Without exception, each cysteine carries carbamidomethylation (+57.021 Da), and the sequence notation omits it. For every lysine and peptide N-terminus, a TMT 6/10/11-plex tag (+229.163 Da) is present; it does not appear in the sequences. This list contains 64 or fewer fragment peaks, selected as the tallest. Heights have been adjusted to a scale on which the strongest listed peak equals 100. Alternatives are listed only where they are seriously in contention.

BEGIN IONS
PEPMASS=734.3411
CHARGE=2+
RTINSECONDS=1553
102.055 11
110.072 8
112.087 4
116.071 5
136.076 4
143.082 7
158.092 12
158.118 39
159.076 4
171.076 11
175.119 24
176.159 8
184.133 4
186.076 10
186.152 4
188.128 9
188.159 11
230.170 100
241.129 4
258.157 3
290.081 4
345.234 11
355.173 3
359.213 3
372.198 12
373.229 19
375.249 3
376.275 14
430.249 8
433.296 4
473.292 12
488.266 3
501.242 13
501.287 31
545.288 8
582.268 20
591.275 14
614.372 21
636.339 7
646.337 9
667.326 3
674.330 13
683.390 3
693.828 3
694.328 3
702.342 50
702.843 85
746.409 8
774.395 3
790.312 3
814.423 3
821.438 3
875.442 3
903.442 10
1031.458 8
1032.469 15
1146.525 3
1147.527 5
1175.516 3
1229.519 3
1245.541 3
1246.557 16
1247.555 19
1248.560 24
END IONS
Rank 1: E(+14.02)GALCEENM(+15.99)R (prob. 0.90)
Mods: methylation on E1 and oxidation on M9
Elemental formula: C55[13C]4H99N16[15N]O22S2
Calculated mass: 1466.6697 Da
Share of listed intensity explained: 58%
Bonds covered: 8 of 9
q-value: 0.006
Protein: Elongation factor 2 (Eef2, P58252)
Protein positions: 689-698
Neutral mass: 1466.668 Da
Stretches of unproven order: E7-N8
Peak annotations:
intact tag: 230.170
p-CH4SO++ iso1: 702.843
p-CH4SO++: 702.342
b(3): 501.287
y(1): 175.119
b(4): 614.372
b(1): 373.229
y(4)-CH4SO: 501.242
y(1)-NH3: 158.092
y(3)-CH4SO: 372.198
a(3): 473.292
a(1): 345.234
immonium E: 102.055
b(6): 903.442
a(5): 746.409
y(9)-CH4SO: 1031.458
b(2): 430.249
b(8) iso1: 1147.527
immonium R-NH3: 112.087
a(6): 875.442
b(5): 774.395
b(8): 1146.525
y(6)-CH4SO: 790.312
y(2)-CH4SO: 258.157

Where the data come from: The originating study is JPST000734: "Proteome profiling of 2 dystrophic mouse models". The biological material was derived from Mus musculus. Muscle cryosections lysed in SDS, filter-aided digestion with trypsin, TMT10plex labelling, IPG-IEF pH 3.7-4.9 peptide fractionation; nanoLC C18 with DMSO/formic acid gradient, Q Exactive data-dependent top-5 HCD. Enzyme: trypsin. Recorded with HCD fragmentation (instrument: Q Exactive).